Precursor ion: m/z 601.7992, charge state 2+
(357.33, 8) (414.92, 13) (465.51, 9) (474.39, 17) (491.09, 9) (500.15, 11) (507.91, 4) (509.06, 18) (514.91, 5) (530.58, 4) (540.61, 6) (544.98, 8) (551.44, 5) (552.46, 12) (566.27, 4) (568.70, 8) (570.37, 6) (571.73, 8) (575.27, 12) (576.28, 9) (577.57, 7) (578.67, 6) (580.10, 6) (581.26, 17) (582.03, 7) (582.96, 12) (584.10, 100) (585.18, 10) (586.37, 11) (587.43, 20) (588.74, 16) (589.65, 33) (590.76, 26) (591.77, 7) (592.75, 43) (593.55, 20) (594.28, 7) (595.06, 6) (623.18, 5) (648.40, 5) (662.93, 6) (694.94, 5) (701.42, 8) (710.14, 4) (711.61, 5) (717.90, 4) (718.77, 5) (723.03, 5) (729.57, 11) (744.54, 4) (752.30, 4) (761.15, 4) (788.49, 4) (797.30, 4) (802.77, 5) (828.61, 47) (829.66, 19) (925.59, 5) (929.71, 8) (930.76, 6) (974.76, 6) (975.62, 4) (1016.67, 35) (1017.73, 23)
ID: SVSTPEQPETK, probability 90%
Monoisotopic mass: 1201.5826 Da | Error: +1.0 ppm | Explained intensity: 33% | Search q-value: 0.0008 | Measured neutral mass: 1201.584 Da | Stretches of unproven order: S1-V2, P5-Q7, P8-K11
Identified fragments:
m/z 828.61: y7
m/z 592.75: prec-H2O++
m/z 1016.67: y9
m/z 1017.73: y9 M+1
m/z 829.66: y7 M+1
m/z 509.06: y9++
m/z 474.39: y4
m/z 414.92: y7++
m/z 729.57: b7
m/z 465.51: y8++
m/z 357.33: b4-H2O
m/z 929.71: y8
m/z 711.61: b7-H2O

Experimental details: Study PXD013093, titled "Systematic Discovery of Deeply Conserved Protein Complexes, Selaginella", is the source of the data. Source organism: Selaginella moellendorffii. Experimental condition: run type: fraction series; material: green tissue; extract: native protein extract, size exclusion chromatography; fraction: SEC fraction 04. The protease here was trypsin. For these measurements the instrument was Orbitrap Fusion Lumos. MS2 resolution: low (0.5 m/z tolerance).